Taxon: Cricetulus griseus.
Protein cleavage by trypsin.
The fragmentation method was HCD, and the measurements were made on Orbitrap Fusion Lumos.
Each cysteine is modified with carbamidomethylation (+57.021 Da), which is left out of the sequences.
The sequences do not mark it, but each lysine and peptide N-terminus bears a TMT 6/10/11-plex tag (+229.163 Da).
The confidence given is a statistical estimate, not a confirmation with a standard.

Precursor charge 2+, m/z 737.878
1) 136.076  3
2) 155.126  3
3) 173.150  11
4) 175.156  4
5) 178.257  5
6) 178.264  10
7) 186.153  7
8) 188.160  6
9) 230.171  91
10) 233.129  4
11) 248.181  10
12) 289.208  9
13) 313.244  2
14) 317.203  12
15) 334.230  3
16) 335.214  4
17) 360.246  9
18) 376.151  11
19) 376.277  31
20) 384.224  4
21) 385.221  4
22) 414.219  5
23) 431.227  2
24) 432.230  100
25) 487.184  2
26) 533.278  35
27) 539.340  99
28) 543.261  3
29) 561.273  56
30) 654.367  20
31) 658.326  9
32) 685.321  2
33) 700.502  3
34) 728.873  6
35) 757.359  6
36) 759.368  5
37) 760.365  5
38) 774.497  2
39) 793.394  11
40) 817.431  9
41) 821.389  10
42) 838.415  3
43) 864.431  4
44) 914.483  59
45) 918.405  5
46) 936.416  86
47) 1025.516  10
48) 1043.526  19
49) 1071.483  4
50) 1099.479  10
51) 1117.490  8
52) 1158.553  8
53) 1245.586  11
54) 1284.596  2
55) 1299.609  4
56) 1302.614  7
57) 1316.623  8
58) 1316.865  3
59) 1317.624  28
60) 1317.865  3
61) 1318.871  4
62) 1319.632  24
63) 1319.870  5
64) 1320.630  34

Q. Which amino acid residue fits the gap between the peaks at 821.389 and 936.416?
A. The separation is 115.027, consistent with aspartate (D) at residue mass 115.027.

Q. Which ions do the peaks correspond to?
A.
Imm-Y: 136.076
whole tag: 230.171
a_1: 289.208
b_1: 317.203
internal PYD: 376.151
y_1: 376.277
b_2-H2O: 414.219
b_2: 432.230
a_3: 533.278
y_2: 539.340
b_3-H2O: 543.261
b_3: 561.273
y_3: 654.367
b_4: 658.326
prec-H2O²⁺: 728.873
a_5: 793.394
y_4: 817.431
b_5: 821.389
y_5: 914.483
b_6-H2O: 918.405
b_6: 936.416
y_6-H2O: 1025.516
y_6: 1043.526
a_7: 1071.483
b_7: 1099.479
y_7: 1158.553

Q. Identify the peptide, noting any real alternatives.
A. SDEPYDYK
Confidence: almost certain, 99%
Alternatives: none

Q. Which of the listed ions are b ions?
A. b1, b2, b3, b4, b5, b6 and b7.

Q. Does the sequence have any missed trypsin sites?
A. No missed cleavages.